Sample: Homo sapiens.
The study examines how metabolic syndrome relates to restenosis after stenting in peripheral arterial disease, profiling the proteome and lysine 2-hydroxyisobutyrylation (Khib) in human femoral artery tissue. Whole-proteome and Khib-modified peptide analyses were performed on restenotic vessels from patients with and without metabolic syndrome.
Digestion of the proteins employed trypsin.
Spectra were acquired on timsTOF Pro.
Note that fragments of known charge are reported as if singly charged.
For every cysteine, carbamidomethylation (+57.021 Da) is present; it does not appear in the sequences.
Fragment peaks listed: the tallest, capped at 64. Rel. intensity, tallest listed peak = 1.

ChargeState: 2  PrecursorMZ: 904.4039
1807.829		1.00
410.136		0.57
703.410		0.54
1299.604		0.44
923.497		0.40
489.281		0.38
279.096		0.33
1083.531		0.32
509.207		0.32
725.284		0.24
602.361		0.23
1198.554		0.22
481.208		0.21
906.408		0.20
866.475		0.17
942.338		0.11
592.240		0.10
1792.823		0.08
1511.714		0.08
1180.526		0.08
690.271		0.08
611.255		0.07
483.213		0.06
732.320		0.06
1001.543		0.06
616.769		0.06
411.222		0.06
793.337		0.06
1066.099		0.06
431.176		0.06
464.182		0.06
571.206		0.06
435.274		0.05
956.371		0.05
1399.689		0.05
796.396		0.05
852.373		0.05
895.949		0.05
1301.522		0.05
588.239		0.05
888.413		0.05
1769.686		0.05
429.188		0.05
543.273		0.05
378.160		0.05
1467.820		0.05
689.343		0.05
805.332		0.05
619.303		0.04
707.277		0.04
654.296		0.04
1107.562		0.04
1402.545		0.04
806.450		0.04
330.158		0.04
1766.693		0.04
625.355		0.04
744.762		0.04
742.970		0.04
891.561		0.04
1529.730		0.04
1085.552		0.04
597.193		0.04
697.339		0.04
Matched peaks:
| m/z | ion |
|---|---|
| 489.281 | y4 |
| 602.361 | y5 |
| 703.410 | y6 |
| 866.475 | y7 |
| 923.497 | y8 |
| 1083.531 | y9 |
| 1198.554 | y10 |
| 1299.604 | y11 |
| 1529.730 | y13 |
| 279.096 | b2 |
| 410.136 | b3 |
| 509.207 | b4 |
| 725.284 | b6 |
| 942.338 | b8 |
| 1180.526 | y10-H2O |
| 1511.714 | y13-H2O |
| 592.240 | b5-H2O |
| 707.277 | b6-H2O |
| 1301.522 | b11-H2O |
Peptide call: YDMVTDCGYTISQVR
Probability correct: 0.99
Mods: only the fixed ones; Chemical formula: C76H118N20O27S2; Bond coverage: 10 of 14; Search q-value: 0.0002; Stretches of unproven order: Y1-D2, S12-R15